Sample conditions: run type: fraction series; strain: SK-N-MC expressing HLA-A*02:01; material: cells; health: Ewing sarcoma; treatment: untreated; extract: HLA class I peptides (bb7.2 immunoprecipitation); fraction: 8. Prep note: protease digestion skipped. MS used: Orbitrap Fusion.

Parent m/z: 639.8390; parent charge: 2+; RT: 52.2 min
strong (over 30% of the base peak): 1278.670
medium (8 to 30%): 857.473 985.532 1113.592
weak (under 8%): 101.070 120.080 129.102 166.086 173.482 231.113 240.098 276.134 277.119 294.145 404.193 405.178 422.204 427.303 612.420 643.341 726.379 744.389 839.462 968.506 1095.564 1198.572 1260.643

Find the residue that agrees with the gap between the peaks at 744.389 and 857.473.
A gap of 113.084 fits leucine or isoleucine (L/I), residue mass 113.084.

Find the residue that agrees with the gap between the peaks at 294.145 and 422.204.
The peaks are 128.059 apart, matching glutamine (Q) with residue mass 128.059.

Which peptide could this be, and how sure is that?
KLGESQTLQQF
Confidence in the match: confident, 99%
Other possibilities: nothing close

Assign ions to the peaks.
* 101.070 = imm Q
* 120.080 = imm F
* 166.086 = y1+
* 276.134 = y2-H2O+
* 277.119 = y2-NH3+
* 294.145 = y2+
* 404.193 = y3-H2O+
* 405.178 = y3-NH3+
* 422.204 = y3+
* 643.341 = b6+
* 726.379 = b7-H2O+
* 744.389 = b7+
* 839.462 = b8-H2O+
* 857.473 = b8+
* 968.506 = b9-NH3+
* 985.532 = b9+
* 1113.592 = b10+
* 1278.670 = parent+

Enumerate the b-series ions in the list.
b6, b7, b8, b9 and b10.